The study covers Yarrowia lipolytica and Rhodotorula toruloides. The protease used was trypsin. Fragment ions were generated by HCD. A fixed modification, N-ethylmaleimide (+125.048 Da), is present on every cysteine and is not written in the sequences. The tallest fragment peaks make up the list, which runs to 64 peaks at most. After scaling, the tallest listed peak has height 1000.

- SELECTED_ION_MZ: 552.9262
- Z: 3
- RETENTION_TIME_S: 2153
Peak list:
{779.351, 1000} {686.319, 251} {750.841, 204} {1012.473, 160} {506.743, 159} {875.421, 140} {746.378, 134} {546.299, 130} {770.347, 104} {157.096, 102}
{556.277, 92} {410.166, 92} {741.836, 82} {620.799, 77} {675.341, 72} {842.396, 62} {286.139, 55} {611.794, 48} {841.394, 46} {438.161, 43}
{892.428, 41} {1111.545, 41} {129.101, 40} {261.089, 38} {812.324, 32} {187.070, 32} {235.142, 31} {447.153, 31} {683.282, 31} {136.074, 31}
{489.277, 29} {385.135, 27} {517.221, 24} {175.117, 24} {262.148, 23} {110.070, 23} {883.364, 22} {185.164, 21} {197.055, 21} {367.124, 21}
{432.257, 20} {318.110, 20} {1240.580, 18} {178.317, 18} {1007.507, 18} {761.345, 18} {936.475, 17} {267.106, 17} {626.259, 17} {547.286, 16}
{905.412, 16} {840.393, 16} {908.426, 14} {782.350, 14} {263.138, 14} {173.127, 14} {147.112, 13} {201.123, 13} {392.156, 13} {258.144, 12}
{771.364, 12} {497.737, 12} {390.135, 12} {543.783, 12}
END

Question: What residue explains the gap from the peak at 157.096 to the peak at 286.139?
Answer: The interval measures 129.043 and matches glutamate (E), residue mass 129.043.

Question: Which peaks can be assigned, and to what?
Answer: 110.070 = imm H | 129.101 = a2 | 157.096 = b2 | 173.127 = int(LS-CO) | 175.117 = y1 | 187.070 = int(GE) | 201.123 = int(LS) | 258.144 = a3 | 261.089 = int(EM) | 262.148 = y2 | 267.106 = int(HE) | 286.139 = b3 | 318.110 = int(GEM) | 390.135 = int(EME) | 432.257 = y4 | 447.153 = int(GEME) | 489.277 = y5 | 497.737 = y10-H2O++ | 506.743 = y10++ | 546.299 = y6 | 556.277 = y11++ | 611.794 = y12-H2O++ | 620.799 = y12++ | 675.341 = y7 | 686.319 = y13++ | 741.836 = b15++ | 746.378 = y8 | 750.841 = y14++ | 770.347 = y15-H2O++ | 779.351 = y15++ | 782.350 = b7 | 875.421 = y9 | 1012.473 = y10 | 1111.545 = y11 | 1240.580 = y12

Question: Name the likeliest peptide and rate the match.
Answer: VGEMEVHEAEGGGLSR
Confidence in the match: confident
Other contenders: none close

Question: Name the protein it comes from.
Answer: BY PROTMAP: gi|472580900|gb|EMS18667.1| Usp (Universal stress protein) family protein [Rhodosporidium toruloides NP11] gi|647403454|emb|CDR49568.1| RHTO0S28e00628g1_1 [Rhodosporidium toruloides] (FGENESH: predicted gene_5.236, A0A0K3CE70, Rhodotorula toruloides), residues 441 to 456; it is shared, with other genes numbering 3.

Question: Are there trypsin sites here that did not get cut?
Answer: No, none.

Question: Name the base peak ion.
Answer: m/z 779.351 is y15++: the last 15 residues (GEMEVHEAEGGGLSR), charge 2+.

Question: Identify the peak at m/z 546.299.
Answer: m/z 546.299, ion y6, the last 6 residues (GGGLSR), charge 1+.